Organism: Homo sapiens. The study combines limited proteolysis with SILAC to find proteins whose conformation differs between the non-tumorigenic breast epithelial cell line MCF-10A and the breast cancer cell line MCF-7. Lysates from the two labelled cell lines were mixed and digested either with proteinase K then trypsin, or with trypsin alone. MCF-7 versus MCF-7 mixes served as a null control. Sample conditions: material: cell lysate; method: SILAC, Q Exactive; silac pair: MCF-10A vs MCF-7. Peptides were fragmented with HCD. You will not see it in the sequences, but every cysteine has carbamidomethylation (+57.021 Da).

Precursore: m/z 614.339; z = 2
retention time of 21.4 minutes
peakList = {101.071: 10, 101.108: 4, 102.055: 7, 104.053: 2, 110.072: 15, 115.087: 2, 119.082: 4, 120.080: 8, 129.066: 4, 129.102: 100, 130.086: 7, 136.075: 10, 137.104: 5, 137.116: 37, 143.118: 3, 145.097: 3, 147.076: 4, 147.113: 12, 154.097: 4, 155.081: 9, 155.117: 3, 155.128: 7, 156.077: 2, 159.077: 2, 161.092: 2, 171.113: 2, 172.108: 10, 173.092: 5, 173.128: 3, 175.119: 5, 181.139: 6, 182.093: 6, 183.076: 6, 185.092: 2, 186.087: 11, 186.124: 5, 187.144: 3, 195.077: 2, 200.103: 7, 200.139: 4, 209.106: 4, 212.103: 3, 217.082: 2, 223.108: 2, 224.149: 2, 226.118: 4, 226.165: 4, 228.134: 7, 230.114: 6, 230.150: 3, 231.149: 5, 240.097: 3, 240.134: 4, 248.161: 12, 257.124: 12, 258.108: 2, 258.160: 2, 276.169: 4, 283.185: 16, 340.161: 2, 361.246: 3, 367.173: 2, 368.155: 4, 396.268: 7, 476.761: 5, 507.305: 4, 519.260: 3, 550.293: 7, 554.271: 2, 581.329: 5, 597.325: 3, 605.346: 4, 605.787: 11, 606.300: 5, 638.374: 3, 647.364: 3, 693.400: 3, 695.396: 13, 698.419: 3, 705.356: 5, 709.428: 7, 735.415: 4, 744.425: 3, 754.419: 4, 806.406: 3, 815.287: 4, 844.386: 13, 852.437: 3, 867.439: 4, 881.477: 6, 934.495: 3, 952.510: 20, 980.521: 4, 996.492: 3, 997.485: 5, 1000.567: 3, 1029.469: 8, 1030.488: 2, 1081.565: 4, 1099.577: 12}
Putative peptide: KFAGDKGYLTK
Probability correct: 0.99
PTMs: none
Molecular formula: C57H90N14O16
Calculated monoisotopic mass: 1226.6659 Da
Protein: Protein S100-A10 (S100A10, P60903)
Precursor neutral mass: 1226.663 Da
Labelled peaks: 101.108 [a(1)] | 120.080 [Imm-F] | 129.102 [y(1)-H2O] | 130.086 [y(1)-NH3] | 136.075 [Imm-Y] | 147.113 [y(1)] | 230.150 [y(2)-H2O] | 248.161 [y(2)] | 258.160 [b(2)-H2O] | 276.169 [b(2)] | 361.246 [y(3)] | 476.761 [y(9)²⁺] | 519.260 [b(5)] | 550.293 [y(10)²⁺] | 581.329 [y(5)] | 605.346 [precursor-H2O²⁺] | 647.364 [b(6)] | 709.428 [y(6)] | 867.439 [b(8)] | 881.477 [y(8)] | 934.495 [y(9)-H2O] | 952.510 [y(9)] | 980.521 [b(9)] | 1081.565 [b(10)] | 1099.577 [y(10)]